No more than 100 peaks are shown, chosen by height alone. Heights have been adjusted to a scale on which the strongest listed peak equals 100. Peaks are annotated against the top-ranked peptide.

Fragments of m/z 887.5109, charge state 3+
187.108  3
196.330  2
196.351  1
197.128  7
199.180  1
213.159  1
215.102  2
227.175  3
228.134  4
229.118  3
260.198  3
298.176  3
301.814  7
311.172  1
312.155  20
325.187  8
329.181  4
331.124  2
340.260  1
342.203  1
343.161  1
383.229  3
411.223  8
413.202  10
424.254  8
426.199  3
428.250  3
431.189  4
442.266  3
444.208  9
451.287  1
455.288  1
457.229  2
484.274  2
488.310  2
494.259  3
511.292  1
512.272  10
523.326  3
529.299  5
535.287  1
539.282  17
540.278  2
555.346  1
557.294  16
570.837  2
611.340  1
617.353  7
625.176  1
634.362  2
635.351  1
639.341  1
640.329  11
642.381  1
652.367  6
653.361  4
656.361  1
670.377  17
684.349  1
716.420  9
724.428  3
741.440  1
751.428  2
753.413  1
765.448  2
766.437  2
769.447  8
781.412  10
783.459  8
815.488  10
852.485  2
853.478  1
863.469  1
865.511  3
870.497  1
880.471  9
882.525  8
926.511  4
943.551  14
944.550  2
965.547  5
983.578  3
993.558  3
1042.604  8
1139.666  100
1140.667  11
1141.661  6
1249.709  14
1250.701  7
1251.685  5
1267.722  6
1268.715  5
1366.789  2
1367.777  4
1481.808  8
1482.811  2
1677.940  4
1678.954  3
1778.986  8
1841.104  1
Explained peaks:
- 260.20: y2 +LK
- 488.31: y4 +EV
- 617.35: y5 +E
- 716.42: y6 +V
- 815.49: y7 +V
- 943.55: y8 +Q
- 1042.60: y9 +V
- 1139.67: y10 +P
- 1267.72: y11 +Q
- 634.36: y11 2+
- 1366.79: y12 +V
- 1481.81: y13 +D
- 1677.94: y15 +PV
- 1778.99: y16 +T
- 229.12: b2 +LD
- 444.21: b4 +SQ
- 557.29: b5 +L
- 670.38: b6 +L
- 783.46: b7 +L
- 882.53: b8 +V
- 983.58: b9 +T
- 926.51: y8-NH3
- 1249.71: y11-H2O
- 426.20: b4-H2O
- 539.28: b5-H2O
- 652.37: b6-H2O
- 653.36: b6-NH3
- 765.45: b7-H2O
- 766.44: b7-NH3
- 865.51: b8-NH3
- 529.30: a5
- 642.38: a6
- 187.11: int. VD-CO
- 197.13: int. PV
- 199.18: int. LL-CO
- 213.16: int. LV
- 215.10: int. VD
- 227.18: int. LL
- 228.13: int. VQ
- 298.18: int. VTP
- 311.17: int. SQL-H2O
- 312.16: int. PVD
- 325.19: int. VQP
- 329.18: int. SQL
- 331.12: int. DSQ
- 340.26: int. LLL
- 342.20: int. EVL
- 343.16: int. DVQ
- 411.22: int. PVDV
- 413.20: int. TPVD
- 424.25: int. VQPV
- 442.27: int. SQLL
- 457.23: int. VVEE
- 523.33: int. PVQVV
- 944.55: y8 M+1
- 1140.67: y10 M+1
- 1141.66: y10 M+2
- 1250.70: y11-H2O M+1
- 1482.81: y13 M+1
- 1678.95: y15 M+1
Best candidate: LDSQLLLVTPVDVQPVQVVEEVLK
Probability: 99%
Modifications: none | Monoisotopic mass: 2659.5048 Da | Intensity explained: 77% | Bonds covered: 18 of 23 | Source protein: Histidine kinase group protein (SMACR_00215, A0A8S9A4P1) | Location: 1100-1123 | Protein's organism: Sordaria macrospora | Precursor neutral mass: 2659.511 Da

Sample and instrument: The analysed material came from Sordaria macrospora. Sample details: strain: R19027 (wild type); genotype: wild type; genome: PRJNA391581; material: mycelium; time: 7 days; medium: BMM liquid medium; method: trypsin digestion, pH 8. Peptides were generated by digestion with trypsin.